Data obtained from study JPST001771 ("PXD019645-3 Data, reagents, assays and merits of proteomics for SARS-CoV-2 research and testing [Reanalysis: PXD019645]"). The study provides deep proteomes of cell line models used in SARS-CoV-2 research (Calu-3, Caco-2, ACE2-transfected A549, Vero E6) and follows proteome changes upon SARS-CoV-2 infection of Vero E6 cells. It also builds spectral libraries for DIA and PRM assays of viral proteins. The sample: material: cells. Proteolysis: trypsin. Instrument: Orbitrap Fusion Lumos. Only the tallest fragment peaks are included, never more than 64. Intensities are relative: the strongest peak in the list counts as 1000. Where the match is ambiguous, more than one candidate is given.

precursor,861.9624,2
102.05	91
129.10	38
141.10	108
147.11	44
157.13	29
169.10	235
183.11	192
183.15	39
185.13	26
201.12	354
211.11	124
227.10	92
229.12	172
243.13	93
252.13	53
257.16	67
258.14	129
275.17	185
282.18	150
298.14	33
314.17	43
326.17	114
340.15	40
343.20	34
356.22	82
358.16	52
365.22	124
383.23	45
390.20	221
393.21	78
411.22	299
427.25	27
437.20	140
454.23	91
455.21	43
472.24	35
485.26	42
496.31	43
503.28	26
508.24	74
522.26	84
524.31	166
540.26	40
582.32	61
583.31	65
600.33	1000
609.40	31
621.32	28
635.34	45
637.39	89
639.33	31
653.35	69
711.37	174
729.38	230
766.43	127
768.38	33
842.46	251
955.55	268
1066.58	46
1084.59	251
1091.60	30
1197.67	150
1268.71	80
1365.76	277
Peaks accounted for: y1 +K = 147.11 | y2 +Q = 275.17 | y3 +D = 390.20 | y4 +I = 503.28 | y5 +P = 600.33 | y6 +E = 729.38 | y7 +L = 842.46 | y8 +L = 955.55 | y9 +E = 1084.59 | y10 +L = 1197.67 | y11 +A = 1268.71 | y12 +P = 1365.76 | b2 +EV = 229.12 | b3 +E = 358.16 | b4 +P = 455.21 | b6 +AL = 639.33 | b7 +E = 768.38 | y1-H2O = 129.10 | y2-H2O = 257.16 | y2-NH3 = 258.14 | y5-H2O = 582.32 | y5-NH3 = 583.31 | y6-H2O = 711.37 | y9-H2O = 1066.58 | b2-H2O = 211.11 | b3-H2O = 340.15 | b4-H2O = 437.20 | b5-H2O = 508.24 | b6-H2O = 621.32 | a1 = 102.05 | a2 = 201.12 | int PA-CO = 141.10 | int AL-CO = 157.13 | int PA = 169.10 | int AL = 185.13 | int EP = 227.10 | int LE = 243.13 | int PAL = 282.18 | int EPA = 298.14 | int ALE = 314.17 | int VEP = 326.17 | int LEL = 356.22 | int EPAL = 411.22 | int ALEL = 427.25 | int PIDQ = 454.23 | int ELLE = 485.26 | int PALEL = 524.31 | int PALELL = 637.39
Shortlist:
1. EVEPALELLEPIDQK (near certain)
Chemical formula: C77H127N17O27
Theoretical neutral mass: 1721.9087 Da
Matched intensity: 86%
Cleavages seen: 13 of 14
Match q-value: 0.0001
Neutral mass: 1721.910 Da
Order not fixed by the main ion series: E1-V2